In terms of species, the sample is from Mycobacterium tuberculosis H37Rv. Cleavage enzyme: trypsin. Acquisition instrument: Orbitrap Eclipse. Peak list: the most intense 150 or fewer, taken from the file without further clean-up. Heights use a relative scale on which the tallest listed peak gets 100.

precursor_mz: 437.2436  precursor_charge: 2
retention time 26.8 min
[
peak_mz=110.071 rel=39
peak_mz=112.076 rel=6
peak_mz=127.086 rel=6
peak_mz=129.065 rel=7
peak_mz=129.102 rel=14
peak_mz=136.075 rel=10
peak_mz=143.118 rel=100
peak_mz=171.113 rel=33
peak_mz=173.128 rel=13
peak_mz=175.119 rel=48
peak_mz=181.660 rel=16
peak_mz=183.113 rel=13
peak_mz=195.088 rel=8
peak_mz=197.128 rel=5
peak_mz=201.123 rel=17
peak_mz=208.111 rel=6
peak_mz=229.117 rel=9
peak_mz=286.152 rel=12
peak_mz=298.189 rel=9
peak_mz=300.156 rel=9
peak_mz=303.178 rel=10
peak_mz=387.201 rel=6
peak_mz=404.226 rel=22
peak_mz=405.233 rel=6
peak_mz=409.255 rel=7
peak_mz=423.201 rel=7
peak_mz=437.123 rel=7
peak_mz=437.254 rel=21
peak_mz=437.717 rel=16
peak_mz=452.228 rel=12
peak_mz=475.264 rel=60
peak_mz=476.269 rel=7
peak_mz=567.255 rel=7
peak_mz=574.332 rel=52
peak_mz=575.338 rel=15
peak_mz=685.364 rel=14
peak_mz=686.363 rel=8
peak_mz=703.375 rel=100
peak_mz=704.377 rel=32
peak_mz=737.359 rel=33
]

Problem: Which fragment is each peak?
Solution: 175.119 (y1 +R); 303.178 (y2 +Q); 404.226 (y3 +T); 475.264 (y4 +A); 574.332 (y5 +V); 703.375 (y6 +E); 171.113 (b2 +AV); 300.156 (b3 +E); 286.152 (y2-NH3); 387.201 (y3-NH3); 685.364 (y6-H2O); 143.118 (a2); 201.123 (int(VE-CO)); 229.117 (int(VE)); 405.233 (y3 M+1); 476.269 (y4 M+1); 575.338 (y5 M+1); 686.363 (y6-H2O M+1); 704.377 (y6 M+1)

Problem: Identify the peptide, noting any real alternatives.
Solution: AVEVATQR
Est. probability: 0.99
Alternative assignments: n/a

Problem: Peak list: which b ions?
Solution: b2 and b3.

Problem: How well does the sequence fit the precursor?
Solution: The error is +1.2 ppm, given a calculated m/z of 437.2431.

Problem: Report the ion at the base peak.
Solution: For m/z 143.118, the assignment is a2: the first 2 residues (AV), charge 1+, minus CO.